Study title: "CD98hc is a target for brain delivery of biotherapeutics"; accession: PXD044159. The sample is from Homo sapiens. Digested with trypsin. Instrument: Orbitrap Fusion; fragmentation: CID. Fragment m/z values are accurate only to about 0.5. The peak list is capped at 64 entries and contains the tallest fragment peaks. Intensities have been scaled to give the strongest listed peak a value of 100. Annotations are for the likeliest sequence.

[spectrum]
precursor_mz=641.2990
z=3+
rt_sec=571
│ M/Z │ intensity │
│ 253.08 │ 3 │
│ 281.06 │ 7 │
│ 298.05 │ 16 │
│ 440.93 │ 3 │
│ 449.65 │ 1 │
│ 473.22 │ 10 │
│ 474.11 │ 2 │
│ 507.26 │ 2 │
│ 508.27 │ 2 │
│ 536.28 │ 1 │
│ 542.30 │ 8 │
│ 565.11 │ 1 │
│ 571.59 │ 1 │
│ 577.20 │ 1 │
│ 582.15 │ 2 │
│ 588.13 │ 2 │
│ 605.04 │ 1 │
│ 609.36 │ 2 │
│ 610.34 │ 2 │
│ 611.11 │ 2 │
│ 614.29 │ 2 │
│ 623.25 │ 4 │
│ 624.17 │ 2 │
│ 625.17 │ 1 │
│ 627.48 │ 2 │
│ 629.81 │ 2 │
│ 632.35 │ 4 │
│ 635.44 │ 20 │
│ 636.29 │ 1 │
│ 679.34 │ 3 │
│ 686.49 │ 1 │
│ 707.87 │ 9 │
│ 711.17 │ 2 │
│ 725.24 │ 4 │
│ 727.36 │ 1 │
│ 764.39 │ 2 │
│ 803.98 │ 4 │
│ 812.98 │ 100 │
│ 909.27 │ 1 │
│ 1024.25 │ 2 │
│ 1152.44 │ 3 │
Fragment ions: {"473.22": "y2 +PK[TMT6plex]", "610.34": "y3 +H", "507.26": "y6²⁺ +DQC[Carbamidomethyl]", "679.34": "y9²⁺ +SQE", "707.87": "y10²⁺ +G", "764.39": "y11²⁺ +L", "812.98": "y12²⁺ +P", "542.30": "y12³⁺", "298.05": "b2 +C[Carbamidomethyl]H", "1152.44": "b10", "725.24": "b12²⁺ +C[Carbamidomethyl]H", "803.98": "y12-H2O²⁺", "281.06": "b2-NH3", "635.44": "precursor-H2O³⁺", "474.11": "y2 iso1"}
Likeliest peptide: C[Carbamidomethyl]HPLGSQEDQC[Carbamidomethyl]HPK[TMT6plex]
Est. probability: 99%
Elemental formula: C76[13C]4H125N24[15N]O26S2 | Calculated monoisotopic mass: 1920.8774 Da | Share of listed intensity explained: 80% | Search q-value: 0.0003 | Protein: Laminin subunit gamma-3 (LAMC3, Q9Y6N6) | Neutral mass: 1920.875 Da